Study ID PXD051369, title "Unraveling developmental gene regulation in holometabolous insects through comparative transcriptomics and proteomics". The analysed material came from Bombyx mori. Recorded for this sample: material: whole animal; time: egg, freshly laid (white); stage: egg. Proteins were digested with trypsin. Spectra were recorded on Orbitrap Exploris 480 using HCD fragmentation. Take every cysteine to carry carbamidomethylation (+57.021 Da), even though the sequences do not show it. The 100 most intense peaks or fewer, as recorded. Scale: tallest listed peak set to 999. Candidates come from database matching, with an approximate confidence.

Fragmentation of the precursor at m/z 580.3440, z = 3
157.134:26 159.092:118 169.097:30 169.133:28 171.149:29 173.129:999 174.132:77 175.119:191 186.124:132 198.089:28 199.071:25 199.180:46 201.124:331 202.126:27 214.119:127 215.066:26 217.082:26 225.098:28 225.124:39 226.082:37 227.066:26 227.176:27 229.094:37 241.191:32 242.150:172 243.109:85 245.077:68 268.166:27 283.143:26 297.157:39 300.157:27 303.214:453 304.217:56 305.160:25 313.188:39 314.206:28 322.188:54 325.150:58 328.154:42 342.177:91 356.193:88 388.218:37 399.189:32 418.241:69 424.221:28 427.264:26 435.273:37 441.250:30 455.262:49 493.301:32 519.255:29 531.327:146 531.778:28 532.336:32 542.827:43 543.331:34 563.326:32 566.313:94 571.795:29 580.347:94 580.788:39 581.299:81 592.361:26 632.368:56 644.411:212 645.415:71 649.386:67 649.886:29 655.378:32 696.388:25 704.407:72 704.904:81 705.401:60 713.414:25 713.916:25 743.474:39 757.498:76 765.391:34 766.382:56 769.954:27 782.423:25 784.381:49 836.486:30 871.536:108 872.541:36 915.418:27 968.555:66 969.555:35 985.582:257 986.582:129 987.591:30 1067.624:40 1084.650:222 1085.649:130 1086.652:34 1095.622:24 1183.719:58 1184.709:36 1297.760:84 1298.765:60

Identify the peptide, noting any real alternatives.
SIIQNVVNNLIIDKR (99%)

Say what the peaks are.
a2 173.13 | a2 isotope 174.13 | y1 175.12 | internal-NV-CO 186.12 | internal-II-CO 199.18 | b2 201.12 | b2 isotope 202.13 | internal-NV 214.12 | internal-II 227.18 | internal-NN 229.09 | internal-IQ 242.15 | internal-QN 243.11 | y2 303.21 | y2 isotope 304.22 | internal-NVV 313.19 | b3 314.21 | internal-QNV 342.18 | internal-IQN 356.19 | y3 418.24 | y7-H2O++ 427.26 | internal-QNVV 441.25 | internal-IQNV 455.26 | y4 531.33 | y9++ 542.83 | y9++ isotope 543.33 | precursor+++ 580.35 | y10++ 592.36 | y5 644.41 | y5 isotope 645.42 | y11++ 649.39 | y11++ isotope 649.89 | b6 655.38 | y12-H2O++ 704.41 | y12-NH3++ 704.90 | y12-NH3++ isotope 705.40 | y12++ 713.41 | y12++ isotope 713.92 | y6 757.50 | y13++ 769.95 | y7 871.54 | y7 isotope 872.54 | y8-NH3 968.56 | y8-NH3 isotope 969.56 | y8 985.58 | y8 isotope 986.58 | y8 2nd isotope 987.59 | y9-NH3 1067.62 | y9 1084.65 | y9 isotope 1085.65 | y9 2nd isotope 1086.65 | b10 1095.62 | y10 1183.72 | y11 1297.76 | y11 isotope 1298.77

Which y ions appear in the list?
y1, y2, y3, y4, y5, y6, y7, y8, y9, y10, y11, y12 and y13.

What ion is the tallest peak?
At m/z 173.129 the ion is a2, which denotes the first 2 residues (SI), charge 1+, minus CO.

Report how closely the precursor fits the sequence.
Against the calculated m/z of 580.3440, the error is 0.0 ppm.